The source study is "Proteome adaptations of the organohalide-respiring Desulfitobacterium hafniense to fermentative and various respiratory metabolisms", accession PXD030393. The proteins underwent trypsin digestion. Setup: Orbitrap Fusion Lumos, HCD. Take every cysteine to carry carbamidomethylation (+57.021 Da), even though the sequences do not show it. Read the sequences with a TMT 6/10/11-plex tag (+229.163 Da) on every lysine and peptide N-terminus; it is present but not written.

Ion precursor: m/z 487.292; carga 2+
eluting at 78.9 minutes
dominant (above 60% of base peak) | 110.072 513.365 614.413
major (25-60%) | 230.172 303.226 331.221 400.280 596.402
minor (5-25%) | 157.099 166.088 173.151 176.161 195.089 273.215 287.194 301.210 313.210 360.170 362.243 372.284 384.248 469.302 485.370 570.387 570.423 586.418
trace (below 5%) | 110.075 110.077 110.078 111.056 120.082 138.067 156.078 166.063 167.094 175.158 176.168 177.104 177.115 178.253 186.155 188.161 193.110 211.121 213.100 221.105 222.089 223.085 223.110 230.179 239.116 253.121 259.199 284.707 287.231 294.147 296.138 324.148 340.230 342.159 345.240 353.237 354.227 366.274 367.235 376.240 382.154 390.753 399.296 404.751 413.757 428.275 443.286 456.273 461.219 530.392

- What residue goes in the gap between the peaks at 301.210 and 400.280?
  Spacing 99.070 -> valine (V), residue mass 99.068.

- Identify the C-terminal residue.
  The residue is phenylalanine (F).

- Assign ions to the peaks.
  166.09 y1
223.11 y2
360.17 y3
461.22 y4
301.21 b1
400.28 b2
513.37 b3
614.41 b4
376.24 b5++
404.75 b6++
342.16 y3-H2O
596.40 b4-H2O
367.24 b5-H2O++
273.22 a1
372.28 a2
485.37 a3
586.42 a4
167.09 internal HG-CO
195.09 internal HG
211.12 internal TH-CO
221.11 internal TH-H2O
239.12 internal TH
296.14 internal THG
110.07 imm H
120.08 imm F
230.17 whole tag

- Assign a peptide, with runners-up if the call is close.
  AVLTHGF [0.95]